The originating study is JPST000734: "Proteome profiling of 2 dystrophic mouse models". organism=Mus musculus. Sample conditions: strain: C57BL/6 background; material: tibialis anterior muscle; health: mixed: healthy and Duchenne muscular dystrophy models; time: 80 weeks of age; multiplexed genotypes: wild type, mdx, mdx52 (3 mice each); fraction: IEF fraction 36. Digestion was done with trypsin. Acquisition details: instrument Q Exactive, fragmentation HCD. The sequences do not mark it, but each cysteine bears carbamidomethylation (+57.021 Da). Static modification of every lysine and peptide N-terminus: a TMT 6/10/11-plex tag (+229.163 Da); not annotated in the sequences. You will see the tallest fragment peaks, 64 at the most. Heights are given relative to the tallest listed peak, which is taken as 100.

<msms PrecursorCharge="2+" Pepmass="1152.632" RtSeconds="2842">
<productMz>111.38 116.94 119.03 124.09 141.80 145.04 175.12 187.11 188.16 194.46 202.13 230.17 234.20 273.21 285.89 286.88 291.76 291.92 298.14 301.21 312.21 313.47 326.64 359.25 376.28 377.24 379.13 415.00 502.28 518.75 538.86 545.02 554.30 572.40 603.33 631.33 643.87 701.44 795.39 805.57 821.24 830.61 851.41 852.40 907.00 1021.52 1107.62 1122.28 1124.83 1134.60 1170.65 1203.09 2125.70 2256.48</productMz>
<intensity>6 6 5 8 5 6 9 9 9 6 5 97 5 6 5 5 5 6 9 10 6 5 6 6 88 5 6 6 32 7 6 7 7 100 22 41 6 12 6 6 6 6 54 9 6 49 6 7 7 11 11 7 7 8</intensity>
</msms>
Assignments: 230.17 is tag ion | 273.21 is a1 | 298.14 is int PAE | 301.21 is b1 | 359.25 is y1-NH3 | 376.28 is y1 | 502.28 is b3 | 572.40 is y3 | 603.33 is a4 | 631.33 is b4 | 701.44 is y4 | 851.41 is b6 | 1021.52 is b8 | 1134.60 is b9 | 1170.65 is y9
Peptide matches:
* ASNEYGIGLPAETAEPVK - 99%
Modified residues: only the fixed ones
Elemental formula: C97[13C]8H168N22[15N]2O33
Matched intensity: 69%
Bond coverage: 9 of 17
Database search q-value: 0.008
From protein: Titin (Ttn, A2ASS6)
Position in protein: 27063-27080
Taxon: Mus musculus
Specificity: one end was not made by the enzyme